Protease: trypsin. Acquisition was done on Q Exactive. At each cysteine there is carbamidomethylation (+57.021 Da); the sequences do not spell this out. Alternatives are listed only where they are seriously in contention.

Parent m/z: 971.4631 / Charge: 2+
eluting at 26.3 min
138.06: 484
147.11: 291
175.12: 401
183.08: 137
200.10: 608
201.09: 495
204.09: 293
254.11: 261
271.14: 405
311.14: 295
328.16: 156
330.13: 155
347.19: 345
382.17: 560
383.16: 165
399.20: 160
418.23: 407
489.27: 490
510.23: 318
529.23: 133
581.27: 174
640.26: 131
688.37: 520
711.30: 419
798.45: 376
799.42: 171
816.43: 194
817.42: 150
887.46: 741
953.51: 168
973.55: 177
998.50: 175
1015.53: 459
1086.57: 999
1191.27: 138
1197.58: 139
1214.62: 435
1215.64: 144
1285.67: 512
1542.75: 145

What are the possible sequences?
QAAEEQAQAQAQAQAAAEK
Match confidence: 0.99

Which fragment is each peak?
y1+ 147.11
b2-NH3+ 183.08
b2+ 200.10
AE internal 201.09
b3-NH3+ 254.11
b3+ 271.14
QAQ internal 328.16
AEE internal 330.13
y3+ 347.19
b4-H2O+ 382.17
b4-NH3+ 383.16
QAQA internal 399.20
y4+ 418.23
y5+ 489.27
b5+ 529.23
b6-NH3+ 640.26
y7+ 688.37
b7-NH3+ 711.30
y8+ 816.43
y9+ 887.46
y10-NH3+ 998.50
y10+ 1015.53
y11+ 1086.57
y12-NH3+ 1197.58
y12+ 1214.62
y13+ 1285.67
y15+ 1542.75

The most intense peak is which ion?
The ion y11+ gives the peak at m/z 1086.57; it corresponds to the last 11 residues (AQAQAQAAAEK), charge 1+.